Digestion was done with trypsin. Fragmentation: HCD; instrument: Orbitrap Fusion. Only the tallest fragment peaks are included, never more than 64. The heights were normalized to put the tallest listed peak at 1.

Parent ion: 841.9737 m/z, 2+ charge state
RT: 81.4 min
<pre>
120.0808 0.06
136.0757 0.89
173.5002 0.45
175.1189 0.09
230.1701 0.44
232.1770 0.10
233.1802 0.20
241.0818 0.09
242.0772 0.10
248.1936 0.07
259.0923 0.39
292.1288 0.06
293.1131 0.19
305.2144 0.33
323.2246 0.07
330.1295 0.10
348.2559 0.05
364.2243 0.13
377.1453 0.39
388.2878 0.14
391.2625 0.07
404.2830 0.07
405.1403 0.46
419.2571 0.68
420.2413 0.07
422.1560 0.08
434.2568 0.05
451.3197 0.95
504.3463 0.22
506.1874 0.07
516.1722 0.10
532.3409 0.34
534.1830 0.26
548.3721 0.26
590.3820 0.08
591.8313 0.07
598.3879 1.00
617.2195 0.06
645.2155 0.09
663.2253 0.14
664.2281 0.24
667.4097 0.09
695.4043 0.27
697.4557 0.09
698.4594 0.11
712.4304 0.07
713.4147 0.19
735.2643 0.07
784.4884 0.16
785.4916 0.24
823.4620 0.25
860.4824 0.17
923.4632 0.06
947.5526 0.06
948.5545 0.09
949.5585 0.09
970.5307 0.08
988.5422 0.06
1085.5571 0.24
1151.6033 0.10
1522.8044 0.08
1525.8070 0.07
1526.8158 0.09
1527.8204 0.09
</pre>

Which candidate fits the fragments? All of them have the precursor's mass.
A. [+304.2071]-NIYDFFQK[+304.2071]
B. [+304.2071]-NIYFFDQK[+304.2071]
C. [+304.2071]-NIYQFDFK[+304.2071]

Option C, [+304.2071]-NIYQFDFK[+304.2071]. Match counts for b and y ions: 6 for A, 6 for B and 12 for C.

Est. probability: 0.99
Matched peaks:
m/z 120.0808: immonium F
m/z 136.0757: immonium Y
m/z 292.1288: internal-YQ
m/z 305.2144: tag ion
m/z 391.2625: a(1)
m/z 419.2571: b(1)
m/z 451.3197: y(1)
m/z 504.3463: a(2)
m/z 532.3409: b(2)
m/z 598.3879: y(2)
m/z 667.4097: a(3)
m/z 695.4043: b(3)
m/z 713.4147: y(3)
m/z 823.4620: b(4)
m/z 860.4824: y(4)
m/z 970.5307: b(5)
m/z 988.5422: y(5)
m/z 1085.5571: b(6)
m/z 1151.6033: y(6)